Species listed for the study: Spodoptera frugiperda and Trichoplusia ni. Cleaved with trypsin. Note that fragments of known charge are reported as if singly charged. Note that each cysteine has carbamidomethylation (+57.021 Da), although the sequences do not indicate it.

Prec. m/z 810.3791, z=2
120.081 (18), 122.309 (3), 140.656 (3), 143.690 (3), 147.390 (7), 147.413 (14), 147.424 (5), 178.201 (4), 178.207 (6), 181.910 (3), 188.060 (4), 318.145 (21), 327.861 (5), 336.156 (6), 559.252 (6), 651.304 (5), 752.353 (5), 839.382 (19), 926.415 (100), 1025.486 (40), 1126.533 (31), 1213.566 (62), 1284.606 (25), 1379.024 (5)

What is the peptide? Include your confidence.
TSFASTVSSTSTSSNR (0.99)

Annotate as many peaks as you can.
120.081 is F immonium; 318.145 is b3-H2O; 336.156 is b3; 651.304 is y6; 752.353 is y7; 839.382 is y8; 926.415 is y9; 1025.486 is y10; 1126.533 is y11; 1213.566 is y12; 1284.606 is y13

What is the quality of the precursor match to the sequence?
theoretical_mz=810.3790; error=+0.1 ppm.

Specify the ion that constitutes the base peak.
m/z 926.415: y9, the last 9 residues (SSTSTSSNR), charge 1+.

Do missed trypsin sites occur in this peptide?
Missed cleavages: none.